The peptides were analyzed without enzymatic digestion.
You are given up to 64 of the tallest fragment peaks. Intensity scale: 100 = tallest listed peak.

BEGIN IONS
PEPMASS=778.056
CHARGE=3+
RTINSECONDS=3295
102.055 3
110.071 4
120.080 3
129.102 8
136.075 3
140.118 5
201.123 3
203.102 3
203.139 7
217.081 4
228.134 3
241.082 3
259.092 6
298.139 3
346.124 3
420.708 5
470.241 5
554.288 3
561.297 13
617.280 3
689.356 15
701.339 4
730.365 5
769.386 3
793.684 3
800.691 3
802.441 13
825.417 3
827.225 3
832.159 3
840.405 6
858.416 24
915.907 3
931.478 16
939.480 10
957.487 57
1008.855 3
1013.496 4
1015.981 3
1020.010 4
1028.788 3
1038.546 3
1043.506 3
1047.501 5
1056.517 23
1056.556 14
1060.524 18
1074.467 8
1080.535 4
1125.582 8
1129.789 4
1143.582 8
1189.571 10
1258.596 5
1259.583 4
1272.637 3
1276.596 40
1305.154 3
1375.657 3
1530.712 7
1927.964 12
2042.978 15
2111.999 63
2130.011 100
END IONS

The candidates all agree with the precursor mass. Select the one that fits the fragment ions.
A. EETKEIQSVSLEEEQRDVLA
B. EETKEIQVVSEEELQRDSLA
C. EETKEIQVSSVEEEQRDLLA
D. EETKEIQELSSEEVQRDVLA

Candidate B. A count of matched b and y ions gives 7 for A, 22 for B, 8 for C and 7 for D.

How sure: 99%
Annotated peaks: a1 102.055 | internal SL 201.123 | y2 203.139 | internal SE 217.081 | internal QV 228.134 | b2-H2O 241.082 | b2 259.092 | internal SEE 346.124 | b7-H2O++ 420.708 | b8-H2O++ 470.241 | y5 561.297 | b5 617.280 | y6 689.356 | b12++ 701.339 | b6 730.365 | y7 802.441 | b7-H2O 840.405 | b7 858.416 | y8 931.478 | b8-H2O 939.480 | b8 957.487 | b9-H2O 1038.546 | y9-NH3 1043.506 | b18-H2O++ 1056.517 | b9 1056.556 | y9 1060.524 | b10-H2O 1125.582 | b10 1143.582 | y10 1189.571 | y11-H2O 1258.596 | y11-NH3 1259.583 | b11 1272.637 | y11 1276.596 | y12 1375.657 | b13 1530.712 | b16 1927.964 | b17 2042.978 | b18-H2O 2111.999 | b18 2130.011